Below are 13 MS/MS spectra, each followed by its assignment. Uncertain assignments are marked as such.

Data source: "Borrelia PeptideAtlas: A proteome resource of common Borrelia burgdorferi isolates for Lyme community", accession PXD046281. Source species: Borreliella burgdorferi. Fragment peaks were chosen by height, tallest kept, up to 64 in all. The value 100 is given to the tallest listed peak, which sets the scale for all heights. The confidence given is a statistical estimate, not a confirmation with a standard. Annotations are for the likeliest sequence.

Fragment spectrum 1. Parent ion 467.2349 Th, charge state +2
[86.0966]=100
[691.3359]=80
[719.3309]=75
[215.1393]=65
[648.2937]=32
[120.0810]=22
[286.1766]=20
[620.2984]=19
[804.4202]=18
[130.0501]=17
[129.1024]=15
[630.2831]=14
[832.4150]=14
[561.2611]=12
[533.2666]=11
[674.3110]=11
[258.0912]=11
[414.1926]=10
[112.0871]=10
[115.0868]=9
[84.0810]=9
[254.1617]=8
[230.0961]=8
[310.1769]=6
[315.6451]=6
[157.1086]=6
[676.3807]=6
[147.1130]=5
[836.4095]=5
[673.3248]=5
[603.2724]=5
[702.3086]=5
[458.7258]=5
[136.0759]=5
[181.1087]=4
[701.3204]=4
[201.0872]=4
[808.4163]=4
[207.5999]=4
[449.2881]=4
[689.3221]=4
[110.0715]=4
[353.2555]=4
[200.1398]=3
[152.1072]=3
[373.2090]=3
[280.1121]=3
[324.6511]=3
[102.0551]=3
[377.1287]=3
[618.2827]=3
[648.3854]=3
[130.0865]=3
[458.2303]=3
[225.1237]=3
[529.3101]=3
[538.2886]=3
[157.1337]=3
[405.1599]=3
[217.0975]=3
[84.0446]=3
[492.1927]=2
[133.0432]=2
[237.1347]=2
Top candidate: unidentified

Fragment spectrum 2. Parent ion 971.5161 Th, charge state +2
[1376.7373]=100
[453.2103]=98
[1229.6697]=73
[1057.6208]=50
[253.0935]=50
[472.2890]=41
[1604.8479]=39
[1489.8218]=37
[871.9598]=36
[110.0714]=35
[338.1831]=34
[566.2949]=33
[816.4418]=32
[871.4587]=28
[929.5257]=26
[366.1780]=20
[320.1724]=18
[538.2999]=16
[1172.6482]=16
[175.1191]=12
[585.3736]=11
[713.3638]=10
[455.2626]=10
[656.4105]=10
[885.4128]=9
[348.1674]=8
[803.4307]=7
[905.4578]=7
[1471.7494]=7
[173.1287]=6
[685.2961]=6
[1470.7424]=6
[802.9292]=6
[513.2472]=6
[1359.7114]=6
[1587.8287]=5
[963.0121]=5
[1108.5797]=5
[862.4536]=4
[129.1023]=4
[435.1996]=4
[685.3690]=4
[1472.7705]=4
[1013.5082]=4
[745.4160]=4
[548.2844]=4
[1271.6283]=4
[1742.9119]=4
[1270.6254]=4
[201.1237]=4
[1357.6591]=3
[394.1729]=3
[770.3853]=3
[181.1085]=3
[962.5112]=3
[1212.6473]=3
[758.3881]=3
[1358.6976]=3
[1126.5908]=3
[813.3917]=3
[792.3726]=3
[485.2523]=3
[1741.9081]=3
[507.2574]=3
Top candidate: not identified

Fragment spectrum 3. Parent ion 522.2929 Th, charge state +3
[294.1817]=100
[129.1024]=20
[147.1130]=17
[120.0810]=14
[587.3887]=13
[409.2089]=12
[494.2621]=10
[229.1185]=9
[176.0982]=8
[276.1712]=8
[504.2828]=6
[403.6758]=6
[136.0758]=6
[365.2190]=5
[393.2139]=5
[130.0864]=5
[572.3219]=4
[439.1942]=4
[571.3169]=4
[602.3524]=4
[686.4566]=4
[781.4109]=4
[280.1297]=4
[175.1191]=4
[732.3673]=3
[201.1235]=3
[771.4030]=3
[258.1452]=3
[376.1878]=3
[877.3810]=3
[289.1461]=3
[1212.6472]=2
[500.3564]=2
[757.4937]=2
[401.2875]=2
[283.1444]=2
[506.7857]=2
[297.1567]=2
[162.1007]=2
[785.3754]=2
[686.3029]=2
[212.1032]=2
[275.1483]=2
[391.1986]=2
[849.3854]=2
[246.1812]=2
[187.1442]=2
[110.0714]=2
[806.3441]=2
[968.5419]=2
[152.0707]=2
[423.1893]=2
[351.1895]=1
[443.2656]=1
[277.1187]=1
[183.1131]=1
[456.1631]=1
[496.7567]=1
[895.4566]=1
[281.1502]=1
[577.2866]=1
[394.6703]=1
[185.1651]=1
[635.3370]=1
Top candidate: no confident match

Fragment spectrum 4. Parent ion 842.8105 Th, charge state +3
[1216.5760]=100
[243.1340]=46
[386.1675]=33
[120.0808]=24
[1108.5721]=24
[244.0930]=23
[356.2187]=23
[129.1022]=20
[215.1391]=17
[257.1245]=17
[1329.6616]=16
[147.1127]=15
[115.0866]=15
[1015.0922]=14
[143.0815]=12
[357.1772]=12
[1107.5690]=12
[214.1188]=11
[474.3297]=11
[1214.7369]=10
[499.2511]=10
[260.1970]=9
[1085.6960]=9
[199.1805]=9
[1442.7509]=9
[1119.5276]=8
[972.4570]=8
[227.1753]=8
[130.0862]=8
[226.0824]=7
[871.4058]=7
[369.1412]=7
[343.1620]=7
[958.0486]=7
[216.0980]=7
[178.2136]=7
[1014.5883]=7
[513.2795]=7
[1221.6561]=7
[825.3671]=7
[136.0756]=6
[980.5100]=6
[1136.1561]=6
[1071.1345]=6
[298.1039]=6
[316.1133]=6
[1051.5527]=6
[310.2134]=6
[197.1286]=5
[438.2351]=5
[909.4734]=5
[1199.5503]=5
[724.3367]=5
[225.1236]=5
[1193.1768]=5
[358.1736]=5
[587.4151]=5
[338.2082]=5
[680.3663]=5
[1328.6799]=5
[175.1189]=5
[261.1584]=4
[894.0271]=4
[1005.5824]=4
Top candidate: unknown

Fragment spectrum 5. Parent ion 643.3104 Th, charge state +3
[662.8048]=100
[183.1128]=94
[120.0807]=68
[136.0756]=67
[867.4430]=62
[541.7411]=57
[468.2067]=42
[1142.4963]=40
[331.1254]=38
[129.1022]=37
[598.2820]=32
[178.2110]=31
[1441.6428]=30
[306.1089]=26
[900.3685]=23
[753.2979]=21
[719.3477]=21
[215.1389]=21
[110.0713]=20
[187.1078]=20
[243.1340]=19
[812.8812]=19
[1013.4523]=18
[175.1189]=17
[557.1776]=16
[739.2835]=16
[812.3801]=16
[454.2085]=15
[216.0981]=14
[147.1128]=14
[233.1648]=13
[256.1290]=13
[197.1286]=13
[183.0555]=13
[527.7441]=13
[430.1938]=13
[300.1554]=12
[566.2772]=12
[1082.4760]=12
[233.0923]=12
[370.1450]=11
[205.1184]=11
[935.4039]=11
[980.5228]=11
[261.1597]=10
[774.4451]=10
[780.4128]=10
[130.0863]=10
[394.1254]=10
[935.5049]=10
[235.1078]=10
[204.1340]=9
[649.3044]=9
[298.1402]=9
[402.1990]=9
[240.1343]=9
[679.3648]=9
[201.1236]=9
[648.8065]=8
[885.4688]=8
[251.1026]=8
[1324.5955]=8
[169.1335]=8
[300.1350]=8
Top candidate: not identified

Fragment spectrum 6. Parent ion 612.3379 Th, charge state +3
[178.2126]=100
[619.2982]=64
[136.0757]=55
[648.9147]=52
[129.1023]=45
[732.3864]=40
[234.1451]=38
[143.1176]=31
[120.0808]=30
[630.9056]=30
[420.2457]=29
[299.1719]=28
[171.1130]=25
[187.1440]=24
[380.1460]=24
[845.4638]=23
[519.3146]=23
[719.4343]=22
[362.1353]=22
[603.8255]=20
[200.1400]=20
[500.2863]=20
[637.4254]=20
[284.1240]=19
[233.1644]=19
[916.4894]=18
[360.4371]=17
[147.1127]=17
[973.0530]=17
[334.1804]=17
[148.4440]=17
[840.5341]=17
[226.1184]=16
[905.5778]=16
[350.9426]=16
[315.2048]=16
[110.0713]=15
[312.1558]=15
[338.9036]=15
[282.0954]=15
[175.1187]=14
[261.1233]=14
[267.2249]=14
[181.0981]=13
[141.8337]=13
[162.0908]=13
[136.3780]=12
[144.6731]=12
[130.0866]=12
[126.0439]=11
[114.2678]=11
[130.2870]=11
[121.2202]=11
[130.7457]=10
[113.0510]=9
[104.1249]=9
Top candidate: no peptide assigned

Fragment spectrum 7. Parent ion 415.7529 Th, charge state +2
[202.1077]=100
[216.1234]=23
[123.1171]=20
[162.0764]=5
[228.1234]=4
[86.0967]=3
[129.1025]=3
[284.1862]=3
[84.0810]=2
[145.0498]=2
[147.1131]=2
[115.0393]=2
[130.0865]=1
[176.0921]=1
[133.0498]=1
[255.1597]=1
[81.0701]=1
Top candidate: not identified

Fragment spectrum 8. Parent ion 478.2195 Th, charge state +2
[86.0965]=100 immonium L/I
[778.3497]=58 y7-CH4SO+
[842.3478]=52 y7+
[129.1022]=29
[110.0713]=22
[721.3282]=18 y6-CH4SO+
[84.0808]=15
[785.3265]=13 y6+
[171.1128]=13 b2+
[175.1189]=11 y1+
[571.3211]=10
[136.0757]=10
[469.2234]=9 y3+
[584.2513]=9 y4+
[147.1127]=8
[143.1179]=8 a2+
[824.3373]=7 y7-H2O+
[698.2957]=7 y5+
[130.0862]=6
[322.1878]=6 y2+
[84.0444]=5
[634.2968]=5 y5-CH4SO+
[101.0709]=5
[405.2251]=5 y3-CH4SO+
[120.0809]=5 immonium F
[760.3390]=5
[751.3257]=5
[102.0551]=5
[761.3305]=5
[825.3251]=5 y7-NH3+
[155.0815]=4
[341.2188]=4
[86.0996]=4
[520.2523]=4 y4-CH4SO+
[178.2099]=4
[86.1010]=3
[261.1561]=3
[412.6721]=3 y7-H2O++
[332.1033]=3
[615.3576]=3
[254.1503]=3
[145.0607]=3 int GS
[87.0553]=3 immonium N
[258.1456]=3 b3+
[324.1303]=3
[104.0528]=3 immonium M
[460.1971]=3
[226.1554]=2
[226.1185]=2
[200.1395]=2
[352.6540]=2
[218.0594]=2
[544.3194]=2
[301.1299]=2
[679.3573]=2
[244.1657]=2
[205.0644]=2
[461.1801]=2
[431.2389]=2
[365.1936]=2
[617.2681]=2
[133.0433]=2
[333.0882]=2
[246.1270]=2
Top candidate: IGSNDM(+15.99)FR (almost certain, 99%)
Mass error: +1.6 ppm
Explained intensity: 63%

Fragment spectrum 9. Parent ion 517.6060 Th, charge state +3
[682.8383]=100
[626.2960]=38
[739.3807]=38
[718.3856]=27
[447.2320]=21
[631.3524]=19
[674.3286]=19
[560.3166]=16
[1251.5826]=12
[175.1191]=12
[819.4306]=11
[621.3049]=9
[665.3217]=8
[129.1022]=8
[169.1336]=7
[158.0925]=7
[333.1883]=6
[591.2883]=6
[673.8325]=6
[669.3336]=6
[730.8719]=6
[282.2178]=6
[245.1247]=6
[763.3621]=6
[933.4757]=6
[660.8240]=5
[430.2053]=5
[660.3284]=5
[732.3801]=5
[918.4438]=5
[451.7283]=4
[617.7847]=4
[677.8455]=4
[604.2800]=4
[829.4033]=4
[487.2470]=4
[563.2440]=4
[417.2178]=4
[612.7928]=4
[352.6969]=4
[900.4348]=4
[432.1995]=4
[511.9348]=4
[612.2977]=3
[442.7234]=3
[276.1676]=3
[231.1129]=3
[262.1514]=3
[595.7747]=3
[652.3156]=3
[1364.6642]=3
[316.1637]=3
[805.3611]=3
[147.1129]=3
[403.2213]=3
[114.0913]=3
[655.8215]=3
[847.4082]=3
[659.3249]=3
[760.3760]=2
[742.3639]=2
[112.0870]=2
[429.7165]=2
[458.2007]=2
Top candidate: no reliable match

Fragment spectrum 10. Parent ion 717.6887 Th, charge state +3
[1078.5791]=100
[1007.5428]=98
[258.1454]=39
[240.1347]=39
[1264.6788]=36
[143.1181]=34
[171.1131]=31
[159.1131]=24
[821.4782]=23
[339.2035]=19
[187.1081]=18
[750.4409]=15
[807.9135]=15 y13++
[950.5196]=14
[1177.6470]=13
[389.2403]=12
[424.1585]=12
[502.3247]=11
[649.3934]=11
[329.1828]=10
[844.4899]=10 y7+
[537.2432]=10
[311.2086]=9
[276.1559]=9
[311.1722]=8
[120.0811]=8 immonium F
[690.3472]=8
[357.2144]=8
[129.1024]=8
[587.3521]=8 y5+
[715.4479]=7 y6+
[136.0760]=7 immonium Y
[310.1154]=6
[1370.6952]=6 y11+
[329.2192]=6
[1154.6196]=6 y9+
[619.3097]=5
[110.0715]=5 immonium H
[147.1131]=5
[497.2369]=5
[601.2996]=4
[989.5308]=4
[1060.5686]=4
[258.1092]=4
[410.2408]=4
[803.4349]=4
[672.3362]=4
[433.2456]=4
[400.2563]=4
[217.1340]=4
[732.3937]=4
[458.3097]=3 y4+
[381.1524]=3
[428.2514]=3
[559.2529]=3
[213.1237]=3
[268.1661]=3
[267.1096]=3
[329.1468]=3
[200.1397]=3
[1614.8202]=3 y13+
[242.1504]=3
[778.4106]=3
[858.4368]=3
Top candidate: (+42.01)-EHN(+0.98)IPFSEFYEKEIIGR (almost certain, 98%)
Mass error: +5.7 ppm
Explained intensity: 10%

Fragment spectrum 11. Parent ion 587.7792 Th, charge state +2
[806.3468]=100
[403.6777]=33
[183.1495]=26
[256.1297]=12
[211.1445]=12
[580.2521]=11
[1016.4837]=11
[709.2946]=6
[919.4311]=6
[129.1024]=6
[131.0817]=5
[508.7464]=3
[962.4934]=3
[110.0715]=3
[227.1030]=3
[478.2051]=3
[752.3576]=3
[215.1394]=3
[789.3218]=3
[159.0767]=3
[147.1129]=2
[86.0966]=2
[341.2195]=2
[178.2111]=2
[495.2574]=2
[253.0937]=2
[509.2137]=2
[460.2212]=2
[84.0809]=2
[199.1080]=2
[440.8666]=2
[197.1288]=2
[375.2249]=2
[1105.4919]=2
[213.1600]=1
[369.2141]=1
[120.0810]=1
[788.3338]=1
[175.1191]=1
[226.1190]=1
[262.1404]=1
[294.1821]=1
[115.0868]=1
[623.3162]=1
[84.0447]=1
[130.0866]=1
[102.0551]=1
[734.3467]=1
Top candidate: unidentified

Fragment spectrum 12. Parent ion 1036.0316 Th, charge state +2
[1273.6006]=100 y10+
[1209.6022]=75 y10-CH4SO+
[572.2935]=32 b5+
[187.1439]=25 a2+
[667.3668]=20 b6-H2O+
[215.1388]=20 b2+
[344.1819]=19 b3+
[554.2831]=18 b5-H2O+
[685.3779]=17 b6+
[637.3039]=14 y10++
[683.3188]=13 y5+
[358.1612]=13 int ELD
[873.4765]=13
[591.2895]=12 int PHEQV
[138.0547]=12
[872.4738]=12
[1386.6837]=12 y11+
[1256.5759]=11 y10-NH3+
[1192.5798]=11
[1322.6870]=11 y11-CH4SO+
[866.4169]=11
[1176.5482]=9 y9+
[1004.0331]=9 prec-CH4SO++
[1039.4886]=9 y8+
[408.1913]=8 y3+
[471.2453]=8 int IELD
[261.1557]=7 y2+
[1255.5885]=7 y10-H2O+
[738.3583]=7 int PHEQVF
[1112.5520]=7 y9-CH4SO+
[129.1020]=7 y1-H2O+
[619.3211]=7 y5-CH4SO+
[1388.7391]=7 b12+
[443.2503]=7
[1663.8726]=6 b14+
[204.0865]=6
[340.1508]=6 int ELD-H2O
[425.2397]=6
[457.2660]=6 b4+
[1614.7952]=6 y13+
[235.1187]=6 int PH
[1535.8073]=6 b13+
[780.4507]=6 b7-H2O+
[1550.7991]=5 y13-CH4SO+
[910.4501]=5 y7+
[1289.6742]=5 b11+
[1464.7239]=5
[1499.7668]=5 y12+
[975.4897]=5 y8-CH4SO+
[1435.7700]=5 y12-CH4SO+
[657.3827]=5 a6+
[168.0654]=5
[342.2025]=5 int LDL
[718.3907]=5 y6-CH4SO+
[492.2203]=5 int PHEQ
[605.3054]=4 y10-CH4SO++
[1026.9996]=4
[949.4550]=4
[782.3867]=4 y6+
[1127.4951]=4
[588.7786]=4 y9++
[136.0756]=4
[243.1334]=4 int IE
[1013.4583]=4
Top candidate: TIELDLLPHEQVFQM(+15.99)NK (almost certain, 99%)
Mass error: +1.5 ppm
Explained intensity: 85%

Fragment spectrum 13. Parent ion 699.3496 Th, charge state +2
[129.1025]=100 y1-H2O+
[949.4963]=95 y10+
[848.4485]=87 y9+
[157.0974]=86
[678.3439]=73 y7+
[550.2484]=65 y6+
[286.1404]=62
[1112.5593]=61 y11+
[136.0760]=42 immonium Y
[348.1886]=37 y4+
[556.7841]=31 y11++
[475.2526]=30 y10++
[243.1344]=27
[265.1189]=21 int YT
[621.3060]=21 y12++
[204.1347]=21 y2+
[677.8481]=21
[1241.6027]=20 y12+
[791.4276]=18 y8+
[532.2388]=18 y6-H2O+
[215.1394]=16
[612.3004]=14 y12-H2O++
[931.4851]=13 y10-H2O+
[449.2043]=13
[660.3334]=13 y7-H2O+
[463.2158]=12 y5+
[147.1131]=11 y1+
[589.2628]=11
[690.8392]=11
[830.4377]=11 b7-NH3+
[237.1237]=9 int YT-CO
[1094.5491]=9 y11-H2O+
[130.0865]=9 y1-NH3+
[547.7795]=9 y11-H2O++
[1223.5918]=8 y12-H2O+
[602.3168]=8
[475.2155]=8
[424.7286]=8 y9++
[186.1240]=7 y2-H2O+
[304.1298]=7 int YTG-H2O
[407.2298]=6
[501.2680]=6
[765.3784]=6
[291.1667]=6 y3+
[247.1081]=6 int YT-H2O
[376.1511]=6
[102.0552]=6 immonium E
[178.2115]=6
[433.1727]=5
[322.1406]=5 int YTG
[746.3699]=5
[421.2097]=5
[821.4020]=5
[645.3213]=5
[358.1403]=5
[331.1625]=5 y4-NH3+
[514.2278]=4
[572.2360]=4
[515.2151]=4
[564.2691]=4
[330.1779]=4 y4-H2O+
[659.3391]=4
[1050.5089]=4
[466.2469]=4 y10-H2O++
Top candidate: (+42.01)-LEYTGIKSDGSGK selected as M+1 (highly likely, 90%)
Explained intensity: 73%
Protein: Outer surface protein A (ospA, Q09087)